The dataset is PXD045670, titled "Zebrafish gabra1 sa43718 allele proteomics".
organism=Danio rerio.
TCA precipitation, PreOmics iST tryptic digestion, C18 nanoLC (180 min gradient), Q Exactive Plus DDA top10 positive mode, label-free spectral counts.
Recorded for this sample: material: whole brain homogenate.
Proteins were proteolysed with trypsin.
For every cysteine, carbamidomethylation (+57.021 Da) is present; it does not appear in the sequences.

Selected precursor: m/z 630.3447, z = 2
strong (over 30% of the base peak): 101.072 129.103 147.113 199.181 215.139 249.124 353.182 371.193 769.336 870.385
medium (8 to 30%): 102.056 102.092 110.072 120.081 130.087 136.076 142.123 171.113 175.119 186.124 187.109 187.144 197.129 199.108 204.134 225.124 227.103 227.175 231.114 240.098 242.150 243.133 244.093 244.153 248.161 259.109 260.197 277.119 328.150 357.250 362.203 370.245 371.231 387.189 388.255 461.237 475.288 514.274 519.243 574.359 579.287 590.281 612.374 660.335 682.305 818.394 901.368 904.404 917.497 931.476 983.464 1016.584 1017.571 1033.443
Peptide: LTQDDIVLNTK, 99%
Modified residues: none | Precursor error: -1.6 ppm | Explained intensity: 29% | Bonds covered: 7 of 10 | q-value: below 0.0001 | From protein: Kinesin light chain 2 isoform X1 (klc2, A0AC58FZH5) | Residues: 15-25 | Taxon: Danio rerio | Order taken from the database: L1-T2, D4-I6
Annotation:
- 101.072: Q immonium
- 129.103: y1-H2O+
- 130.087: y1-NH3+
- 147.113: y1+
- 187.144: a2+
- 197.129: b2-H2O+
- 215.139: b2+
- 248.161: y2+
- 362.203: y3+
- 475.288: y4+
- 514.274: y9-H2O++
- 574.359: y5+
- 917.497: y8+
Likely co-fragmented peptide: EFLTSYDQEK/2 at m/z 630.29, with b2+ 277.119, y4+ 519.243, y5+ 682.305, y6+ 769.336, y7+ 870.385, y8+ 983.464